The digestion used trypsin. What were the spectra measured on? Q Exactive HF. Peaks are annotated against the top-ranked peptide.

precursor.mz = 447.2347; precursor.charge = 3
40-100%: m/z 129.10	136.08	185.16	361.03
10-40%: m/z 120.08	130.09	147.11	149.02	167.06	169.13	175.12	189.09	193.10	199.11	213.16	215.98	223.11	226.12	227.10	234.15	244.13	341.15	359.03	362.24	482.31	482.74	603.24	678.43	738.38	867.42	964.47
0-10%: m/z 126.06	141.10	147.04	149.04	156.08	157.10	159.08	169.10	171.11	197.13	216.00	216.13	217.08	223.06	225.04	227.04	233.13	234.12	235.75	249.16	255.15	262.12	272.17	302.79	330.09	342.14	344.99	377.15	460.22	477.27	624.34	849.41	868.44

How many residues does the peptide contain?
A total of 11 residues.

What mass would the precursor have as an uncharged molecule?
A neutral mass of 1338.682 Da follows from (m/z − 1.00728) × 3.

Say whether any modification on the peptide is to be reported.
The answer is no.

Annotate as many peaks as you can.
120.08 [imm F], 129.10 [y1-H2O], 130.09 [y1-NH3], 136.08 [imm Y], 147.11 [y1], 185.16 [a2], 213.16 [b2], 216.13 [y2-H2O], 234.15 [y2], 341.15 [int(PEN)], 362.24 [y3], 377.15 [int(NFD)], 477.27 [y4], 482.74 [y8++], 603.24 [int(PENFD)], 624.34 [y5], 738.38 [y6], 849.41 [y7-H2O], 867.42 [y7], 964.47 [y8]

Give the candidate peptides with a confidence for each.
1) VIYPENFDKSK | confident, 99%

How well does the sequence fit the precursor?
Theoretical m/z 447.2346; mass error +0.2 ppm.

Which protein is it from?
Dipeptidyl-peptidase 5 (AFUA_2G09030, P0C959, Aspergillus fumigatus), residues 458 to 468 (shared; other genes: 6).